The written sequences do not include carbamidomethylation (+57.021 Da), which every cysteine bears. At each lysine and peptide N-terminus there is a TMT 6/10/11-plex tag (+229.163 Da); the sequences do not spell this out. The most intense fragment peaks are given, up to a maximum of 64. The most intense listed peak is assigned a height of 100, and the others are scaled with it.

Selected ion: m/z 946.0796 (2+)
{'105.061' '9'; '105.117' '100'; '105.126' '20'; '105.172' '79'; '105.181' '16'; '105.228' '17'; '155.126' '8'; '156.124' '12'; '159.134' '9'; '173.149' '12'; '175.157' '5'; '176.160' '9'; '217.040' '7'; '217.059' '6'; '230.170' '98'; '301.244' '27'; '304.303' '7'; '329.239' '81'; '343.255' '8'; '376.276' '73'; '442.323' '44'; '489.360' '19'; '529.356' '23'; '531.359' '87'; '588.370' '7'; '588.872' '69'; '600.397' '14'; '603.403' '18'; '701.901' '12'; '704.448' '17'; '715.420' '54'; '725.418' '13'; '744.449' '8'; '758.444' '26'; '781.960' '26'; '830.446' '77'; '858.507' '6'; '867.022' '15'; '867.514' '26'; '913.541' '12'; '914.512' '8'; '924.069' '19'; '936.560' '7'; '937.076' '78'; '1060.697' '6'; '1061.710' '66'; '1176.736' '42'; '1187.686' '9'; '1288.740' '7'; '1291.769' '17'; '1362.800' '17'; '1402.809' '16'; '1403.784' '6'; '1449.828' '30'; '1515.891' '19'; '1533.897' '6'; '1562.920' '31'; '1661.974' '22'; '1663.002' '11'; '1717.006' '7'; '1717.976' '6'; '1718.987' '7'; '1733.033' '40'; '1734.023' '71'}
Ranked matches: {"VLSADDKTNIK": 0.99}
Modifications: only the fixed ones
Formula: C75[13C]12H150N17[15N]3O25
Monoisotopic mass: 1890.1395 Da
Precursor mass error: +2.7 ppm
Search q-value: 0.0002
Peak identities:
| m/z | ion |
|---|---|
| 230.170 | intact tag |
| 301.244 | a1+ |
| 329.239 | b1+ |
| 376.276 | y1+ |
| 442.323 | b2+ |
| 489.360 | y2+ |
| 529.356 | b3+ |
| 531.359 | y5++ |
| 588.872 | y6++ |
| 600.397 | b4+ |
| 603.403 | y3+ |
| 701.901 | b9++ |
| 704.448 | y4+ |
| 715.420 | b5+ |
| 725.418 | y9++ |
| 758.444 | b10++ |
| 781.960 | y10++ |
| 830.446 | b6+ |
| 937.076 | p-H2O++ |
| 1061.710 | y5+ |
| 1176.736 | y6+ |
| 1291.769 | y7+ |
| 1362.800 | y8+ |
| 1449.828 | y9+ |
| 1515.891 | b10+ |
| 1562.920 | y10+ |

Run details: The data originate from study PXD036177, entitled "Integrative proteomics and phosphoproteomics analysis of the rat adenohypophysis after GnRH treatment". This sample is of Rattus norvegicus origin. Sample conditions: material: adenohypophysis; multiplexed conditions: negative control and GnRH (gonadorelin) treated. The digestion used trypsin. The spectra come from Q Exactive HF, and fragmentation was by HCD.